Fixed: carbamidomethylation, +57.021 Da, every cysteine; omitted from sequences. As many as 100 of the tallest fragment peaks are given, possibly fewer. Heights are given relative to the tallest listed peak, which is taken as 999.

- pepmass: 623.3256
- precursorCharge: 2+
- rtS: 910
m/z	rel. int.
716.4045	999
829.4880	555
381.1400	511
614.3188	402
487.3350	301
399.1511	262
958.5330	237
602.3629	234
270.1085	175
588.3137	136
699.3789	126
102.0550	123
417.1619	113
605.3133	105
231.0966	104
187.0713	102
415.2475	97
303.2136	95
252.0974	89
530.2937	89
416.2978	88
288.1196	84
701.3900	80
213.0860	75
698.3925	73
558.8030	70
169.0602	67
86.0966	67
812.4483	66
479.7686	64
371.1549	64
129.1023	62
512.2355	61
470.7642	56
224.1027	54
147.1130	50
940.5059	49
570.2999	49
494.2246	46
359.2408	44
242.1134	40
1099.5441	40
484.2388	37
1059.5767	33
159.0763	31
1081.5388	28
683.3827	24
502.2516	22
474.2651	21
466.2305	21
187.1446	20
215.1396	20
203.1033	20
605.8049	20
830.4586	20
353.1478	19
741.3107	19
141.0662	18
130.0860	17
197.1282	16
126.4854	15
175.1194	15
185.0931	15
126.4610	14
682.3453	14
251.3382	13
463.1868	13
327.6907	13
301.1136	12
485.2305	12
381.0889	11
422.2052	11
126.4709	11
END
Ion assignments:
* 86.0966 = immonium L/I
* 102.0550 = a1
* 129.1023 = y1-H2O
* 130.0860 = y1-NH3
* 147.1130 = y1
* 159.0763 = a2
* 169.0602 = b2-H2O
* 187.0713 = b2
* 203.1033 = TE-CO internal
* 213.0860 = TE-H2O internal
* 231.0966 = TE internal
* 270.1085 = b3-H2O
* 288.1196 = b3
* 301.1136 = NDA internal
* 303.2136 = y2
* 399.1511 = b4-H2O
* 415.2475 = y7++
* 416.2978 = y3
* 417.1619 = b4
* 470.7642 = y8-H2O++
* 479.7686 = y8++
* 487.3350 = y4
* 512.2355 = b5-H2O
* 530.2937 = y9++
* 558.8030 = y10++
* 602.3629 = y5
* 614.3188 = parent-H2O++
* 698.3925 = y6-H2O
* 699.3789 = y6-NH3
* 716.4045 = y6
* 741.3107 = b7-H2O
* 829.4880 = y7
* 958.5330 = y8
* 1059.5767 = y9
* 1099.5441 = b10
Likeliest peptide: EGTEINDALRK
Estimated probability: 0.99
Mods: none
Elemental formula: C51H88N16O20
Precursor mass error: +0.5 ppm
Cleavages seen: 10 of 10
Taxon: Sordaria macrospora

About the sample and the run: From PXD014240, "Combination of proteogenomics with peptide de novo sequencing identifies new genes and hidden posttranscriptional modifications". Derived from Sordaria macrospora. Recorded for this sample: strain: R19027 (wild type); genotype: wild type; genome: PRJNA391581; material: mycelium; time: 7 days; medium: BMM liquid medium; method: trypsin digestion, pH 8. Protease for the digest: trypsin.